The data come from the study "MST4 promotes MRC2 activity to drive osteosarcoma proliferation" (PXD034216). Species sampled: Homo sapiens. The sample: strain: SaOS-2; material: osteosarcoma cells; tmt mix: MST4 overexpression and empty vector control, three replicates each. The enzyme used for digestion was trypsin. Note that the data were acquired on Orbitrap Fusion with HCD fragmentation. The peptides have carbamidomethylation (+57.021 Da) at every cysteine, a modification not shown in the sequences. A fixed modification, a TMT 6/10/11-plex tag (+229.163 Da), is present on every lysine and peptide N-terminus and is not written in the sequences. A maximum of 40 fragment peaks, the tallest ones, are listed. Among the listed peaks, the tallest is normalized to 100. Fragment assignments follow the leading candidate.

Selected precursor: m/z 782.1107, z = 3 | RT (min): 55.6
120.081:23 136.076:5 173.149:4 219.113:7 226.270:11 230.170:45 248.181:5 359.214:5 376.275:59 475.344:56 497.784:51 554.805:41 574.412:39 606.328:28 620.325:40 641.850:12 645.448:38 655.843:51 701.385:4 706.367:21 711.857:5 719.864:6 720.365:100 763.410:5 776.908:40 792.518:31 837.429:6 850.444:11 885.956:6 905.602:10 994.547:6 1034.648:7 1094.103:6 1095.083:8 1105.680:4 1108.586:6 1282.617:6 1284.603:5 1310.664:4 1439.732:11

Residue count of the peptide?
The peptide is 14 residues long.

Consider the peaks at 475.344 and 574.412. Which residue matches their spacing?
The match is valine (V): gap 99.068, residue mass 99.068.

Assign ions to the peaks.
376.28: y1; 475.34: y2; 574.41: y3; 645.45: y4; 792.52: y5; 905.60: y6; 1034.65: y7; 1105.68: y8; 359.21: b1; 497.78: b4^2+; 554.81: b5^2+; 620.33: b6^2+; 655.84: b7^2+; 1439.73: b8; 720.37: b8^2+; 776.91: b9^2+; 850.44: b10^2+; 885.96: b11^2+; 711.86: b8-NH3^2+; 219.11: FA internal; 120.08: imm F; 136.08: imm Y; 230.17: whole tag

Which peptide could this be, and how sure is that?
* EKYDNMAELFAVVK, almost certain

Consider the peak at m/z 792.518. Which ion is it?
Identity of m/z 792.518: y5 - the last 5 residues (FAVVK), charge 1+.

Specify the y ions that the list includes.
y1, y2, y3, y4, y5, y6, y7 and y8.

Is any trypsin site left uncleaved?
The peptide has 1, after K2.